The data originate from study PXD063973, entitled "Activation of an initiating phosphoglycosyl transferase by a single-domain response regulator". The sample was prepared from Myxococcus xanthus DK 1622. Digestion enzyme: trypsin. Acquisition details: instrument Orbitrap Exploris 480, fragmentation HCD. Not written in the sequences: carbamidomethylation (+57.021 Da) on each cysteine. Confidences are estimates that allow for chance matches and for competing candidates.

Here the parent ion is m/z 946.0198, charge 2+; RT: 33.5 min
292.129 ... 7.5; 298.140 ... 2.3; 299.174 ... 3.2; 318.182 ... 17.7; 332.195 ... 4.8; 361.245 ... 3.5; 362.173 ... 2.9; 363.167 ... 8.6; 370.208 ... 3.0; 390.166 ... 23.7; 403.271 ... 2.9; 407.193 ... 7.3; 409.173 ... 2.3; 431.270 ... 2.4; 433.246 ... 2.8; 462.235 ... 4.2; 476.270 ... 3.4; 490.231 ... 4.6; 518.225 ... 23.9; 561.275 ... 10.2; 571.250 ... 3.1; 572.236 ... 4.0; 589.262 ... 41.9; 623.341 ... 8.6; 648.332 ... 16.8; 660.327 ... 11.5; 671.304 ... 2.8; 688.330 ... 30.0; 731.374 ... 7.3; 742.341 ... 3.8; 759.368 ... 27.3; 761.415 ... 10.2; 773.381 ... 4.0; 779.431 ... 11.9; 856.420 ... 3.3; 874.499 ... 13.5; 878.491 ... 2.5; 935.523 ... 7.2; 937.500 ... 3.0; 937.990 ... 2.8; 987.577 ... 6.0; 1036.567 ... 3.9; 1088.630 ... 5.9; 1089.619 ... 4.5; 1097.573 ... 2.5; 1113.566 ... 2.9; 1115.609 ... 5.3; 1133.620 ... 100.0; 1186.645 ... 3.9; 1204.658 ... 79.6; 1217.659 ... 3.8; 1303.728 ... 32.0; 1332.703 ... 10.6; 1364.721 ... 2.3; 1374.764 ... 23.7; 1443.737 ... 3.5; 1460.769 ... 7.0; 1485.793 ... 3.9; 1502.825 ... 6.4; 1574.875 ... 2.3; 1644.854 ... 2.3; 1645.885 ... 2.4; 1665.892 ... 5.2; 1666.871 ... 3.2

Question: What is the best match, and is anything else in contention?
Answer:
1. VFALQDETILISGATGAGK: probable

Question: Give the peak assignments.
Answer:
318.182 b3
332.195 y4
403.271 a4
431.270 b4
433.246 y5
648.332 y8
761.415 y9
874.499 y10
937.500 precursor-NH3²⁺
987.577 y11
1088.630 y12
1113.566 b10-NH3
1217.659 y13
1332.703 y14
1443.737 y15-NH3
1460.769 y15
1644.854 y17

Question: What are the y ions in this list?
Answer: y4, y5, y8, y9, y10, y11, y12, y13, y14, y15 and y17.

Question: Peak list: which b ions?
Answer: b3 and b4.

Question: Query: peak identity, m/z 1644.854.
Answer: m/z 1644.854 is due to y17, that is, the last 17 residues (ALQDETILISGATGAGK), charge 1+.